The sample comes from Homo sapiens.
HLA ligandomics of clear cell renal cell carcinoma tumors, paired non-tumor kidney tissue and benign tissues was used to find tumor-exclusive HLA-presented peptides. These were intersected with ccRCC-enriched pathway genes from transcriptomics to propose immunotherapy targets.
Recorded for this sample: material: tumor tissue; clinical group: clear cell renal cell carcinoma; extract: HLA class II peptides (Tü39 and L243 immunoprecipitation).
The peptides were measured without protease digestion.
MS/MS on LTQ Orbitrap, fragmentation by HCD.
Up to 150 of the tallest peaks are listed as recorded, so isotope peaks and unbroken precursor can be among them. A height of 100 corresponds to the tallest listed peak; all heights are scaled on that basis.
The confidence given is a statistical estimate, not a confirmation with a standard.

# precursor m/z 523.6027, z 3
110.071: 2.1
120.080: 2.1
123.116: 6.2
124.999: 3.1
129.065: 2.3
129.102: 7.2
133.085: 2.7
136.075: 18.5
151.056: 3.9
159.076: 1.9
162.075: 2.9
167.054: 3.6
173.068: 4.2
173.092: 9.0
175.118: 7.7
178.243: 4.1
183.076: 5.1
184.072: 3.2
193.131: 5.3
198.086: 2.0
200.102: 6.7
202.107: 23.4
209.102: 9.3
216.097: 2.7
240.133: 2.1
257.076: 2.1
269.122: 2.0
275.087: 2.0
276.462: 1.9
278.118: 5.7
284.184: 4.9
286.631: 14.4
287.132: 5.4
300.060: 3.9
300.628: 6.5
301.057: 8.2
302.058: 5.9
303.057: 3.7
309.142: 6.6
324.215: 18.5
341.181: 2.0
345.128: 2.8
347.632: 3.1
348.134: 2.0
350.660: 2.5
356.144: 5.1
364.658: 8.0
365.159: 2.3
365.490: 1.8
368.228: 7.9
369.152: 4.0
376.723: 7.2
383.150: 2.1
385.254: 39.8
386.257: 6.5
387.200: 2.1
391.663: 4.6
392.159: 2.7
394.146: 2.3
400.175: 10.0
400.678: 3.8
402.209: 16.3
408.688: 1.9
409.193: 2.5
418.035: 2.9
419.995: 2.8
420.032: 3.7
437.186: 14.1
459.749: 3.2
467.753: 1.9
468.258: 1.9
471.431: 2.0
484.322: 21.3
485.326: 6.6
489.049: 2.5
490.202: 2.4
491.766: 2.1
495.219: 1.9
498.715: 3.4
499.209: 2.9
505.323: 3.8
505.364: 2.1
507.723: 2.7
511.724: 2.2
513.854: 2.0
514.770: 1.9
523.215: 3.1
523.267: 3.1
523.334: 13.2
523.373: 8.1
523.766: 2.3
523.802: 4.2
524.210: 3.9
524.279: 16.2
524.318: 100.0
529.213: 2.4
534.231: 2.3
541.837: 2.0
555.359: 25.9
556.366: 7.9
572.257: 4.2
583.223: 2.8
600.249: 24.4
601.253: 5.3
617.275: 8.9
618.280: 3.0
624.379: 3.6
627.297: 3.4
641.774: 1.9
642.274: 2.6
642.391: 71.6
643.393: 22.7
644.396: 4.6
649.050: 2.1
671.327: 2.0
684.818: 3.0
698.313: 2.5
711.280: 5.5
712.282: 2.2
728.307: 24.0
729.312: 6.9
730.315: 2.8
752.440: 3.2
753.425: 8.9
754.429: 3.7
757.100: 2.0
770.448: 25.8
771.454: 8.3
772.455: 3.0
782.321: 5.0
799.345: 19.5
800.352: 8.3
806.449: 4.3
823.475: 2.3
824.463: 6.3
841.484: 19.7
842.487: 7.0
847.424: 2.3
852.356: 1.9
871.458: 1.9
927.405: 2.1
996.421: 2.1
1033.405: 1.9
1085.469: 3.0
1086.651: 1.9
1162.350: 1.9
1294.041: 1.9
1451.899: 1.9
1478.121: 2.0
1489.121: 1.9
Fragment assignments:
175.12: y1 +R
385.25: y3 +PL
193.13: y3 2+
484.32: y4 +V
555.36: y5 +A
642.39: y6 +S
770.45: y7 +Q
841.48: y8 +A
209.10: b2 +AH
162.08: b3 2+ +N
437.19: b4 +N
600.25: b5 +Y
300.63: b5 2+
728.31: b6 +Q
364.66: b6 2+
799.35: b7 +A
400.18: b7 2+
927.41: b8 +Q
507.72: b9 2+ +S
1085.47: b10 +A
368.23: y3-NH3
624.38: y6-H2O
752.44: y7-H2O
753.43: y7-NH3
376.72: y7-H2O 2+
823.48: y8-H2O
824.46: y8-NH3
583.22: b5-NH3
711.28: b6-NH3
356.14: b6-NH3 2+
782.32: b7-NH3
391.66: b7-NH3 2+
996.42: b9-H2O
498.72: b9-H2O 2+
499.21: b9-NH3 2+
534.23: b10-H2O 2+
409.19: a4
572.26: a5
159.08: internal SA
198.09: internal QS-H2O
200.10: internal QA
216.10: internal QS
269.12: internal AQS-H2O
287.13: internal AQS
392.16: internal NNY
529.21: internal HNNY
110.07: imm H
136.08: imm Y
365.16: b6 2+ isotope
386.26: y3 isotope
400.68: b7 2+ isotope
485.33: y4 isotope
556.37: y5 isotope
601.25: b5 isotope
643.39: y6 isotope
644.40: y6 2nd isotope
712.28: b6-NH3 isotope
729.31: b6 isotope
730.32: b6 2nd isotope
754.43: y7-NH3 isotope
771.45: y7 isotope
772.46: y7 2nd isotope
800.35: b7 isotope
842.49: y8 isotope
First choice: AHNNYQAQSAVPLR
Confidence: almost certain
Modifications: none; Precursor error: +0.5 ppm; Intensity explained: 56%; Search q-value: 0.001; From protein: Alkaline phosphatase, tissue-nonspecific isozyme (ALPL, P05186); Position in protein: 437-450; Protein's organism: Homo sapiens